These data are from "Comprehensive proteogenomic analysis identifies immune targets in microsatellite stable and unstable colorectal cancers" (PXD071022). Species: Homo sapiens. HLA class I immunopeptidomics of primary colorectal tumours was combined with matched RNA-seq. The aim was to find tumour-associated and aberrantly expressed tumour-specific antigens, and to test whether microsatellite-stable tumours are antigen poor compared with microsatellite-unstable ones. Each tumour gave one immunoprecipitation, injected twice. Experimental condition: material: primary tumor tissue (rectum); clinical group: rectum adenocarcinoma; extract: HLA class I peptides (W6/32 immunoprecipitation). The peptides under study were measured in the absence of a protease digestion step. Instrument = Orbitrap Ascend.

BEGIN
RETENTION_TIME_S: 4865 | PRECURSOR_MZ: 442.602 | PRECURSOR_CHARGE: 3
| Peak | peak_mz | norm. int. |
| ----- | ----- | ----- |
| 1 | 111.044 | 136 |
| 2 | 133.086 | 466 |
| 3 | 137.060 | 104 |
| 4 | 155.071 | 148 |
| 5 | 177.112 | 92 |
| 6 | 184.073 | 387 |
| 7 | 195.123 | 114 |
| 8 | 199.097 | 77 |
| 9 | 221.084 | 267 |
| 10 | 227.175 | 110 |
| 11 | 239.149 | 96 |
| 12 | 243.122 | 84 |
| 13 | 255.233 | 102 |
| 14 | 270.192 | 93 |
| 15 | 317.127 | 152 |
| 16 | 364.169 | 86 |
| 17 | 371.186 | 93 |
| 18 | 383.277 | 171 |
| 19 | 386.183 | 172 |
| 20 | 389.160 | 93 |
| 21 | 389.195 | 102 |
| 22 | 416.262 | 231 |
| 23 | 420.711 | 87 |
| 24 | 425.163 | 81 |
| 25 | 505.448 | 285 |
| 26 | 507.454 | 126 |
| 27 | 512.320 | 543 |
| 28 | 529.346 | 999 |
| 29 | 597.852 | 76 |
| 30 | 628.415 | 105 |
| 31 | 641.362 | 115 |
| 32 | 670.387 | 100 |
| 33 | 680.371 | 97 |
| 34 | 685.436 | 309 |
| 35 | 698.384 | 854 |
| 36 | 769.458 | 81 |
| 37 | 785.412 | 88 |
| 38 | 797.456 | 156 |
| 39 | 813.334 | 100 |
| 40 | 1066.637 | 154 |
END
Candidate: RLLEEGVLRQI
Assignment confidence: secure, 99%
Competing matches: -
Modified residues: none
Calculated monoisotopic mass: 1324.7827 Da
Bond coverage: 9 of 10
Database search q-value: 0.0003
Protein: Pyridoxal-dependent decarboxylase domain-containing protein 1 (PDXDC1, Q6P996)
Residues: 631-641
Measured neutral mass: 1324.784 Da
Order not fixed by the main ion series: R1-L2
Annotation: y(3) = 416.26; y(4) = 529.35; y(5) = 628.42; y(6) = 685.44; b(2) = 270.19; b(3) = 383.28; b(4) = 512.32; b(5) = 641.36; b(6) = 698.38; b(7) = 797.46; b(9) = 1066.64; b(10)²⁺ = 597.85; b(6)-H2O = 680.37; a(6) = 670.39; a(7) = 769.46; LL internal = 227.18